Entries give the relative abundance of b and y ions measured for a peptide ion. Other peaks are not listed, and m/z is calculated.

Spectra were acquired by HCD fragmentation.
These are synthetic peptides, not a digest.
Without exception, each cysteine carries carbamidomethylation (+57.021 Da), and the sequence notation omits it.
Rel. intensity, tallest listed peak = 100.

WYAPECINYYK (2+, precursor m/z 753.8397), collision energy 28
147.113		3 y(1)
310.176		4 y(2)
350.150		42 b(2)
421.187		22 b(3)
473.239		3 y(3)
543.750		36 y(8) 2+
579.268		21 y(9) 2+
587.282		11 y(4)
700.366		4 y(5)
860.397		10 y(6)
989.440		7 y(7)
1086.492		100 y(8)
1157.530		66 y(9)
1320.593		11 y(10)

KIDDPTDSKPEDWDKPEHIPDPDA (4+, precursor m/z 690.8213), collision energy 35
205.082		10 y(2)
242.186		8 b(2)
302.135		100 y(3)
357.213		14 b(3)
417.162		8 y(4)
472.240		43 b(4)
514.214		17 y(5)
613.799		2 b(11) 2+
627.298		3 y(6)
670.341		3 b(6)
671.312		5 b(12) 2+
711.996		10 b(18) 3+
731.331		2 y(19) 3+
749.690		8 b(19) 3+
785.368		16 b(7)
820.384		5 b(21) 3+
821.865		5 b(14) 2+
832.365		6 y(14) 2+
872.400		6 b(8)
880.892		3 y(15) 2+
990.453		3 y(9)
1000.495		6 b(9)

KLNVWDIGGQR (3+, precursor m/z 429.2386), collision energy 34
175.119		15 y(1)
180.603		1 y(3) 2+
209.114		1 y(4) 2+
242.186		2 b(2)
265.656		2 y(5) 2+
303.178		4 y(2)
321.192		2 b(5) 2+
356.229		5 b(3)
360.199		12 y(3)
417.220		100 y(4)
455.298		15 b(4)
530.305		19 y(5)
641.377		3 b(5)
645.331		15 y(6)
756.404		28 b(6)

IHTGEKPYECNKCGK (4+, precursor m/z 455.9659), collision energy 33
147.113		8 y(1)
204.134		16 y(2)
246.634		2 y(4) 2+
251.150		77 b(2)
303.655		3 y(5) 2+
352.198		8 b(3)
364.165		33 y(3)
383.670		11 y(6) 2+
385.836		43 y(9) 3+
409.219		3 b(4)
428.534		2 y(10) 3+
448.192		10 y(7) 2+
463.740		2 b(8) 2+
486.566		2 b(12) 3+
490.555		8 y(12) 3+
492.260		16 y(4)
524.238		33 y(13) 3+
529.723		38 y(8) 2+
538.262		9 b(5)
558.917		7 b(14) 3+
569.924		23 y(14) 3+
578.250		100 y(9) 2+
606.303		13 y(5)
608.277		3 b(10) 2+
642.297		11 y(10) 2+
665.298		2 b(11) 2+
666.357		3 b(6)
706.818		4 y(11) 2+
735.329		13 y(12) 2+
766.333		26 y(6)
785.853		8 y(13) 2+
895.376		22 y(7)
1058.439		12 y(8)
1155.492		16 y(9)

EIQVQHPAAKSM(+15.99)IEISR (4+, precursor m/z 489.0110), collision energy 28
175.119		8 y(1)
243.134		4 b(2)
262.151		1 y(2)
374.538		1 y(10) 3+
375.235		4 y(3)
406.889		11 y(11) 3+
452.575		26 y(12) 3+
490.266		11 y(8) 2+
495.261		4 y(13) 3+
504.278		8 y(4)
525.784		7 y(9) 2+
528.284		37 y(14) 3+
561.303		15 y(10) 2+
570.970		24 y(15) 3+
609.829		100 y(11) 2+
617.362		8 y(5)
678.359		17 y(12) 2+
725.380		4 b(13) 2+
742.388		4 y(13) 2+
851.429		8 y(7)

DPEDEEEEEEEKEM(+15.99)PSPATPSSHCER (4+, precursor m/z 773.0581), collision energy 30
175.119		4 y(1)
213.087		24 b(2)
301.129		4 y(4) 2+
342.130		31 b(3)
344.645		4 y(5) 2+
436.688		74 y(7) 2+
442.535		2 y(12) 3+
457.157		25 b(4)
464.192		7 y(3)
487.211		19 y(8) 2+
571.256		39 y(10) 2+
577.259		3 y(15) 3+
586.199		19 b(5)
601.251		10 y(4)
614.772		4 y(11) 2+
620.273		2 y(16) 3+
663.299		26 y(12) 2+
688.283		12 y(5)
706.302		4 y(18) 3+
715.242		16 b(6)
736.816		3 y(13) 2+
749.316		3 y(19) 3+
775.315		15 y(6)
792.330		9 y(20) 3+
801.338		3 y(14) 2+
809.300		7 b(13) 2+
835.344		5 y(21) 3+
844.284		12 b(7)
872.368		100 y(7)
878.359		3 y(22) 3+
882.817		9 b(14) 2+
916.701		6 y(23) 3+
929.907		3 y(16) 2+
959.715		2 y(24) 3+
973.416		15 y(8)
974.860		4 b(16) 2+
994.428		3 y(17) 2+
1044.453		7 y(9)
1058.949		4 y(18) 2+
1102.370		5 b(9)
1123.470		5 y(19) 2+
1141.505		35 y(10)
1228.537		2 y(11)
1231.412		2 b(10)
1325.590		2 y(12)
1360.455		3 b(11)

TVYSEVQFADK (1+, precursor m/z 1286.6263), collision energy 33
147.113		9 y(1)
201.123		33 b(2)
262.140		20 y(2)
333.177		31 y(3)
364.187		30 b(3)
451.219		29 b(4)
480.245		100 y(4)
580.261		48 b(5)
608.304		89 y(5)
679.330		35 b(6)
707.372		64 y(6)
807.388		24 b(7)
836.415		17 y(7)
923.447		28 y(8)
954.457		23 b(8)
1086.510		33 y(9)
1140.521		4 b(10)

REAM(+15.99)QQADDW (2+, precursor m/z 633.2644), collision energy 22
205.097		65 y(1)
286.151		5 b(2)
316.645		1 b(5) 2+
320.124		53 y(2)
357.188		6 b(3)
380.674		12 b(6) 2+
416.193		17 b(7) 2+
435.151		18 y(3)
473.706		7 b(8) 2+
504.223		21 b(4)
506.188		18 y(4)
531.219		33 b(9) 2+
632.282		21 b(5)
634.247		10 y(5)
760.341		50 b(6)
762.305		6 y(6)
831.378		48 b(7)
909.341		2 y(7)
946.405		59 b(8)
980.378		2 y(8)
1061.432		100 b(9)

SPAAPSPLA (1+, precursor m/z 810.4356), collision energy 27
185.092		4 b(2)
256.129		12 b(3)
300.192		49 y(3)
327.166		25 b(4)
387.224		6 y(4)
424.219		7 b(5)
484.277		100 y(5)
511.251		26 b(6)
555.314		20 y(6)
608.304		1 b(7)
626.351		2 y(7)
721.388		12 b(8)
723.404		3 y(8)

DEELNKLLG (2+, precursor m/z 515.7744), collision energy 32
189.123		41 y(2)
245.077		100 b(2)
374.119		43 b(3)
430.302		9 y(4)
487.203		25 b(4)
544.345		24 y(5)
601.246		20 b(5)
657.429		14 y(6)
729.341		23 b(6)
786.472		24 y(7)
842.425		90 b(7)

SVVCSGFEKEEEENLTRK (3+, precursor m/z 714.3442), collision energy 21
147.113		3 y(1)
187.108		61 b(2)
286.176		23 b(3)
316.198		5 y(5) 2+
380.719		3 y(6) 2+
404.262		3 y(3)
445.241		5 y(7) 2+
446.207		8 b(4)
509.762		3 y(8) 2+
626.779		3 b(11) 2+
631.389		5 y(5)
638.331		7 y(10) 2+
702.852		3 y(11) 2+
760.431		3 y(6)
776.386		5 y(12) 2+
804.897		18 y(13) 2+
848.413		48 y(14) 2+
889.474		3 y(7)
919.909		8 b(16) 2+
928.428		97 y(15) 2+
977.962		100 y(16) 2+
997.960		3 b(17) 2+

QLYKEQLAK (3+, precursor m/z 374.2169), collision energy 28
147.113		95 y(1)
218.150		70 y(2)
242.150		5 b(2)
331.234		41 y(3)
358.719		65 y(6) 2+
440.250		90 y(7) 2+
459.293		29 y(4)
487.769		25 b(8) 2+
496.792		13 y(8) 2+
588.335		100 y(5)
662.351		25 b(5)
716.430		49 y(6)
879.493		8 y(7)